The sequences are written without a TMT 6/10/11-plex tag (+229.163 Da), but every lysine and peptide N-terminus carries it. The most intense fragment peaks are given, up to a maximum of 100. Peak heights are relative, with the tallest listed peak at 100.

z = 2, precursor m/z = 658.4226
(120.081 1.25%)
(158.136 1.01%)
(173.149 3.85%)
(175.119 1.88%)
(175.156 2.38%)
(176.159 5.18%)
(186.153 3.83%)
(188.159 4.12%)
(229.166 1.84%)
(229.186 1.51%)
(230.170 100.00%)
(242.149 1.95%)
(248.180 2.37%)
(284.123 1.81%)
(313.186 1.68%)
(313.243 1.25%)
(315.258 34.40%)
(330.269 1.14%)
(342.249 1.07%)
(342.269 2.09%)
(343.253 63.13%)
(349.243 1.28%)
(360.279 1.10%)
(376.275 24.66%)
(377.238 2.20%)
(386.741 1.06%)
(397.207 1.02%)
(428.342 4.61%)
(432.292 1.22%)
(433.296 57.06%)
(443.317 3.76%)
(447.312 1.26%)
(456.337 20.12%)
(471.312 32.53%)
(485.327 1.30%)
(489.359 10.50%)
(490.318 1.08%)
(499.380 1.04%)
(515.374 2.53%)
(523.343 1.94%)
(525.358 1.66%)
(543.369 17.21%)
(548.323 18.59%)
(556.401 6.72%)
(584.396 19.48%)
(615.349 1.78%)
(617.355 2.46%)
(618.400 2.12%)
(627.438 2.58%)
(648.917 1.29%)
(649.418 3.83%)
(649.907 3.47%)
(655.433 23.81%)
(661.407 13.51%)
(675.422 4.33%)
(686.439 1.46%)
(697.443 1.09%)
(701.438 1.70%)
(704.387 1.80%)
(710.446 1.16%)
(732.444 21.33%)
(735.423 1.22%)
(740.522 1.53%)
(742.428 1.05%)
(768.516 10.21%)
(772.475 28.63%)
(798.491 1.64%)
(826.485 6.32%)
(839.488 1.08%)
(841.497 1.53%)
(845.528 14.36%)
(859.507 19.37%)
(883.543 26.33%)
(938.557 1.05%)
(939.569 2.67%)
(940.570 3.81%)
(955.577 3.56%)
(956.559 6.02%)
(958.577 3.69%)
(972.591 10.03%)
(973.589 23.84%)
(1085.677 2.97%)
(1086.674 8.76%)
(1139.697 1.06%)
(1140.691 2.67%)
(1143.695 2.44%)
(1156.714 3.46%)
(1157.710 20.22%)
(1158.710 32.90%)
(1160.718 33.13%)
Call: IQLAIDGK
Probability: 99%
Elemental formula: C54[13C]8H108N12[15N]2O16 | Precursor error: +2.3 ppm | Intensity explained: 63% | Bond coverage: 7 of 7 | Protein match: Titin (sls, Q9I7U4) | Precursor neutral mass: 1314.831 Da | Order taken from the database: none
Annotation: 230.17 is whole tag; 242.15 is internal QL; 313.19 is internal QLA; 315.26 is a1; 343.25 is b1; 376.28 is y1; 433.30 is y2; 443.32 is a2; 471.31 is b2; 548.32 is y3; 556.40 is a3; 584.40 is b3; 627.44 is a4; 649.42 is prec-H2O++; 649.91 is prec-NH3++; 655.43 is b4; 661.41 is y4; 732.44 is y5; 740.52 is a5; 768.52 is b5; 845.53 is y6; 883.54 is b6; 940.57 is b7; 955.58 is y7-H2O; 956.56 is y7-NH3; 973.59 is y7
Probably co-isolated: LISPGELK, 2+, precursor 657.92. Ions: 456.34 is b2; 489.36 is y2; 543.37 is b3; 618.40 is y3; 675.42 is y4; 697.44 is b5; 772.48 is y5; 826.49 is b6; 859.51 is y6; 939.57 is b7; 972.59 is y7

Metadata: The biological source of the sample is Drosophila melanogaster. Protein digestion was performed with trypsin. Instrument: Orbitrap Fusion; fragmentation: HCD.